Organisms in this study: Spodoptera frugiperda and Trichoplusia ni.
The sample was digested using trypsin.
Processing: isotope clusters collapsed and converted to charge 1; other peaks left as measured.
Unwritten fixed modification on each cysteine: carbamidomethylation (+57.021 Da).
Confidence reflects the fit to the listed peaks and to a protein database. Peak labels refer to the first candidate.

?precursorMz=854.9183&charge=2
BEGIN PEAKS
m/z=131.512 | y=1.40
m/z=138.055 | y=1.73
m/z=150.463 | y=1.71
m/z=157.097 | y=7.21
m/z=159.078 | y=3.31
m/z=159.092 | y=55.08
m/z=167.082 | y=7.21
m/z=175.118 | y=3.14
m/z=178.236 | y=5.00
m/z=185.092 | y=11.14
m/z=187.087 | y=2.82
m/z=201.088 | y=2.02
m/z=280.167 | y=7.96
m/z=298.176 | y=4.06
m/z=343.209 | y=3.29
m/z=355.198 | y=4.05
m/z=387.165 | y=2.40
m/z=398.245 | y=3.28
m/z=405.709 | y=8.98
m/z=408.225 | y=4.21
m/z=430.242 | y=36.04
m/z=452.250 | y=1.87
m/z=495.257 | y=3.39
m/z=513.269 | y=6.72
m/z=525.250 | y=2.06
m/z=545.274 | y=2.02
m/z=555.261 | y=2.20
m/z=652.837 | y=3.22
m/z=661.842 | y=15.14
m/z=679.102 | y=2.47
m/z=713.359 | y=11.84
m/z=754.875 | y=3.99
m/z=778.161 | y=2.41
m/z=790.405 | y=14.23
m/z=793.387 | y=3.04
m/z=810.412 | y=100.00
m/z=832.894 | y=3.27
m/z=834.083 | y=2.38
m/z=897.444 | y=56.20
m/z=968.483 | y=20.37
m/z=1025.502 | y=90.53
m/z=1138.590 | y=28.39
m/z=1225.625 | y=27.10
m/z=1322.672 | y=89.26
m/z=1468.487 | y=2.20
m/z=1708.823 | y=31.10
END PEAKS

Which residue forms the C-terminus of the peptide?
It is arginine (R).

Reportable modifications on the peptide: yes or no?
No reportable modification.

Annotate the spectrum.
y8+ = 810.412 | y11+ = 1025.502 | y14+ = 1322.672 | y9+ = 897.444 | W immonium = 159.092 | y4+ = 430.242 | precursor+ = 1708.823 | y12+ = 1138.590 | y13+ = 1225.625 | y10+ = 968.483 | y14++ = 661.842 | y16++ = 790.405 | y7+ = 713.359 | internal PS = 185.092 | y8++ = 405.709 | internal PSL-H2O = 280.167 | internal PS-H2O = 167.082 | internal PS-CO = 157.097 | internal PSLGAS = 513.269 | internal PSL = 298.176 | internal PSLG = 355.198 | y15++ = 754.875 | internal AS = 159.078 | y3+ = 343.209 | y14-H2O++ = 652.837 | y1+ = 175.118 | y8-NH3+ = 793.387 | b3+ = 387.165 | y5+ = 545.274 | b2+ = 201.088

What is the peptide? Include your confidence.
EAWPSLGASPPADSPAR (0.99)